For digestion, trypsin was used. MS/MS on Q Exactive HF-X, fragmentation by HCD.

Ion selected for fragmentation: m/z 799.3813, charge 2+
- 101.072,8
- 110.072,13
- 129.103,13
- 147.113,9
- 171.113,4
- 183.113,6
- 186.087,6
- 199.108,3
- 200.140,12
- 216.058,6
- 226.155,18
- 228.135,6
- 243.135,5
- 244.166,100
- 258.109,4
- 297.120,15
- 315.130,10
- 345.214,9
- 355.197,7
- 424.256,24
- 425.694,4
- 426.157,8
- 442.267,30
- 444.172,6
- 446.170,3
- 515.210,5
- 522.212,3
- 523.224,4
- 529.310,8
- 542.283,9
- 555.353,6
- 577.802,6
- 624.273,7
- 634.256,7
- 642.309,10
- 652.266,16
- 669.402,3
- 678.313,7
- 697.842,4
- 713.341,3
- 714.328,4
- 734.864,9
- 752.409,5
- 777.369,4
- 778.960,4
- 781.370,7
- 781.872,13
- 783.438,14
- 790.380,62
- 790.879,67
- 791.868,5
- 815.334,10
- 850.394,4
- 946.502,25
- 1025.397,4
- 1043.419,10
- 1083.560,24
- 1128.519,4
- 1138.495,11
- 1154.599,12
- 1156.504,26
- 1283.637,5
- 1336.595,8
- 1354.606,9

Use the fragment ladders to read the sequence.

Precursor neutral mass is 1596.748 Da (m/z 799.3813, charge state 2+).

y ladder from the C-terminus, baseline water + proton = 19.018:
y1 147.113: +128.095 = K
y2 244.166: +97.053 = P
y3 345.214: +101.048 = T
y4 442.267: +97.053 = P
y5 555.353: +113.086 = L/I
y7 783.438: +228.085 = a gap that fits M + P, or N + N (order open)
y8 946.502: +163.064 = Y
y9 1083.560: +137.058 = H
y10 1154.599: +71.039 = A
y11 1283.637: +129.038 = E
MH+ minus the last y ion: 314.12 = a gap that fits Q + W (order open)

For the b series, read from the N-terminus and start from a proton (1.007):
b ion 315.130: +314.123 = a gap that fits Q + W (order open)
b ion 444.172: +129.042 = E
b ion 515.210: +71.038 = A
b ion 652.266: +137.056 = H
b ion 815.334: +163.068 = Y
b ion 1043.419: +228.085 = a gap that fits M + P, or N + N (order open)
b ion 1156.504: +113.085 = L/I
b ion 1354.606: +198.102 = a gap that fits P + T (order open)
The gap from the last b ion to the whole peptide (MH+, less water) is 225.14, which corresponds to a gap that fits K + P (order open)

Combined: [gap 314.123]EAHY[gap 228.085]LPTPK. These steps give only the mass of each gap. Leu and Ile weigh the same, so both are written L.

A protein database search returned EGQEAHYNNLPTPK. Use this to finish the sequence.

314.123: EGQ, 314.123 by calculation
228.085: NN, 228.086 by calculation
Total: 1596.753 Da calculated, 1596.748 Da from the precursor.

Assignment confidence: 99%
Fragment matches: 147.113 -> y1+ +K, 244.166 -> y2+ +P, 345.214 -> y3+ +T, 442.267 -> y4+ +P, 555.353 -> y5+ +L, 783.438 -> y7+ +NN, 946.502 -> y8+ +Y, 1083.560 -> y9+ +H, 542.283 -> y9++, 1154.599 -> y10+ +A, 577.802 -> y10++, 1283.637 -> y11+ +E, 734.864 -> y13++ +GQ, 315.130 -> b3+ +EGQ, 444.172 -> b4+ +E, 515.210 -> b5+ +A, 652.266 -> b6+ +H, 815.334 -> b7+ +Y, 1043.419 -> b9+ +NN, 522.212 -> b9++, 1156.504 -> b10+ +L, 1354.606 -> b12+ +PT, 129.103 -> y1-H2O+, 226.155 -> y2-H2O+, 424.256 -> y4-H2O+, 697.842 -> y12-NH3++, 297.120 -> b3-H2O+, 634.256 -> b6-H2O+, 1138.495 -> b10-H2O+, 1336.595 -> b12-H2O+, 624.273 -> a6+, 790.380 -> p-H2O++, 790.879 -> p-NH3++, 171.113 -> internal-PT-CO, 186.087 -> internal-GQ, 199.108 -> internal-PT, 200.140 -> internal-NL-CO, 228.135 -> internal-NL, 258.109 -> internal-QE, 101.072 -> imm. Q, 110.072 -> imm. H